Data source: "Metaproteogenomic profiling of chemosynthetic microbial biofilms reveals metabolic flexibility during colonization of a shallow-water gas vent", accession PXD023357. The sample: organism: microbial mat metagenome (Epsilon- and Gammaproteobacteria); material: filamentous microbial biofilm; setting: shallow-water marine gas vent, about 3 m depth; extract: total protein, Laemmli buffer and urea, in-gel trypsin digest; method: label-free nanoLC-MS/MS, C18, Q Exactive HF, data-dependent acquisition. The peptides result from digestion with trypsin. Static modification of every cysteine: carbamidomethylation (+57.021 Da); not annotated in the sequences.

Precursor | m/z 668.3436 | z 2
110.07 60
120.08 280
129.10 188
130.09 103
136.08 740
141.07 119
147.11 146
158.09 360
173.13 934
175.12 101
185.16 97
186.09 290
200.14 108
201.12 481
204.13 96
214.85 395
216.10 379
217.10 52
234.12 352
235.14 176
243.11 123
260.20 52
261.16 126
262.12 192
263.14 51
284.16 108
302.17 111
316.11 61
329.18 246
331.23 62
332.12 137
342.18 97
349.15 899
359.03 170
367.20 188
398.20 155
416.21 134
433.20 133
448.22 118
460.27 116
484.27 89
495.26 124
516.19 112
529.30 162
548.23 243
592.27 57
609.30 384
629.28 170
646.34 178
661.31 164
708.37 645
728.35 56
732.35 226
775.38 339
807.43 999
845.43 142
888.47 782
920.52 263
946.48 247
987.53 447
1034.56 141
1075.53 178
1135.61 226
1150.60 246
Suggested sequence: NAYVIEADEAIK, firm
PTMs: none
Formula: C59H94N14O21
Precursor mass error: +0.6 ppm
Explained intensity: 34%
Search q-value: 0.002
Neutral mass: 1334.673 Da
Matched peaks:
110.07 60 n/a
120.08 280 n/a
129.10 188 y1-H2O
130.09 103 y1-NH3
136.08 740 immonium Y
141.07 119 n/a
147.11 146 y1
158.09 360 a2
173.13 934 n/a
175.12 101 n/a
185.16 97 n/a
186.09 290 b2
200.14 108 n/a
201.12 481 n/a
204.13 96 n/a
214.85 395 n/a
216.10 379 n/a
217.10 52 n/a
234.12 352 n/a
235.14 176 n/a
243.11 123 n/a
260.20 52 y2
261.16 126 n/a
262.12 192 n/a
263.14 51 n/a
284.16 108 n/a
302.17 111 n/a
316.11 61 EAD internal
329.18 246 n/a
331.23 62 y3
332.12 137 b3-NH3
342.18 97 n/a
349.15 899 b3
359.03 170 n/a
367.20 188 n/a
398.20 155 n/a
416.21 134 n/a
433.20 133 n/a
448.22 118 b4
460.27 116 y4
484.27 89 n/a
495.26 124 n/a
516.19 112 n/a
529.30 162 n/a
548.23 243 n/a
592.27 57 n/a
609.30 384 n/a
629.28 170 n/a
646.34 178 y6
661.31 164 n/a
708.37 645 n/a
728.35 56 n/a
732.35 226 n/a
775.38 339 y7
807.43 999 n/a
845.43 142 n/a
888.47 782 y8
920.52 263 n/a
946.48 247 n/a
987.53 447 y9
1034.56 141 n/a
1075.53 178 n/a
1135.61 226 n/a
1150.60 246 y10